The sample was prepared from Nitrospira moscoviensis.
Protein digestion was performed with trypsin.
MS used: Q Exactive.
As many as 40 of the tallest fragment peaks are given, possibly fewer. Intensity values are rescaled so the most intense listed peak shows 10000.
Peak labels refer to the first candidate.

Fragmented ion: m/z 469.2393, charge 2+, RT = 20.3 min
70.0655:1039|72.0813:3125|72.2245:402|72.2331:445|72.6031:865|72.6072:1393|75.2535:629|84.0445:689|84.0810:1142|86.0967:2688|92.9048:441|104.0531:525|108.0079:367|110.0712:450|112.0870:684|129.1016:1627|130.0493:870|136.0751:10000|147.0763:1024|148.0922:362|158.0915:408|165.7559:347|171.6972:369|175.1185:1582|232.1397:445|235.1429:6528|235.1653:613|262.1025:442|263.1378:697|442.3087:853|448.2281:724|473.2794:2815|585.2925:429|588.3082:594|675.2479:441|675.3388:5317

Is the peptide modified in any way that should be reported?
No, none.

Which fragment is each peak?
72.0813 → immonium V
84.0445 → immonium Q-NH3
86.0967 → immonium L/I
112.0870 → immonium R-NH3
136.0751 → immonium Y
158.0915 → y1-NH3
175.1185 → y1
232.1397 → y2
235.1429 → a2
263.1378 → b2
473.2794 → y4
588.3082 → y5
675.3388 → y6

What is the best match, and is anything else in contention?
YVSDLQGR
Posterior probability: 99%

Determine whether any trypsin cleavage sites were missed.
Missed sites: 0.

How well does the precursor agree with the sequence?
From the calculated m/z, 469.2405, an error of -2.6 ppm follows.

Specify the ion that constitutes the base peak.
m/z 136.0751 is identified as immonium Y, representing the immonium ion of tyrosine.